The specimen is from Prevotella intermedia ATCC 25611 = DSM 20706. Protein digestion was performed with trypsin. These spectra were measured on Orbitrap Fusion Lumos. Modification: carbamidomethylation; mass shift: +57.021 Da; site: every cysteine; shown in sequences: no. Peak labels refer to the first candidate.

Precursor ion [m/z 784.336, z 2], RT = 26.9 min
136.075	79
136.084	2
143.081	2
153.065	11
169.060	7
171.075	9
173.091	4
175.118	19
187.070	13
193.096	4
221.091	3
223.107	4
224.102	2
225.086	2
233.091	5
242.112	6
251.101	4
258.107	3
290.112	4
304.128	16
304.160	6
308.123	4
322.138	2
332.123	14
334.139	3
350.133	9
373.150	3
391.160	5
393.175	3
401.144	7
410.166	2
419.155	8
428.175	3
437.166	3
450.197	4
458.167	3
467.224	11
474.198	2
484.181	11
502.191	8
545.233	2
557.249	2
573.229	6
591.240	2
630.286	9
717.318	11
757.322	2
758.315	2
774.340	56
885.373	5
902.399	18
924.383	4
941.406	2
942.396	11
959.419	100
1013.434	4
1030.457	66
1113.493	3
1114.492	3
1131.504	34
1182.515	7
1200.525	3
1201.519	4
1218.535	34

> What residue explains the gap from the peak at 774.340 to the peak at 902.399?
Observed difference: 128.059. Matching residue: glutamine (Q). Residue mass: 128.059.

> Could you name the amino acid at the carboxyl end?
The residue is arginine (R).

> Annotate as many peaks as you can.
136.075 [Y immonium]; 169.060 [b2-H2O]; 173.091 [TA internal]; 175.118 [y1]; 187.070 [b2]; 193.096 [GY-CO internal]; 221.091 [GY internal]; 223.107 [YS-CO internal]; 233.091 [YS-H2O internal]; 251.101 [YS internal]; 290.112 [GYS-H2O internal]; 304.160 [y2]; 308.123 [GYS internal]; 322.138 [a3]; 332.123 [b3-H2O]; 350.133 [b3]; 419.155 [b4-H2O]; 437.166 [b4]; 450.197 [y3-NH3]; 467.224 [y3]; 557.249 [y10-H2O²⁺]; 591.240 [b6-H2O]; 630.286 [y4]; 717.318 [y5]; 774.340 [y6]; 885.373 [y7-NH3]; 902.399 [y7]; 941.406 [y8-H2O]; 942.396 [y8-NH3]; 959.419 [y8]; 1013.434 [y9-NH3]; 1030.457 [y9]; 1113.493 [y10-H2O]; 1114.492 [y10-H2O isotope]; 1131.504 [y10]; 1200.525 [y11-H2O]; 1201.519 [y11-NH3]; 1218.535 [y11]

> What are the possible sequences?
EGYSTAGQGSYYER
P(correct): 99%

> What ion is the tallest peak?
That's y8 at m/z 959.419, in other words the last 8 residues (GQGSYYER), charge 1+.

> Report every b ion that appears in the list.
b2, b3 and b4.

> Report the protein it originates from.
Pseudouridine synthase (CTM62_03555, A0A2D3L5P7), residues 20 to 33 (other genes whose proteins hold it: 9).

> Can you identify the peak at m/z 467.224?
At m/z 467.224: y3, corresponding to the last 3 residues (YER), charge 1+.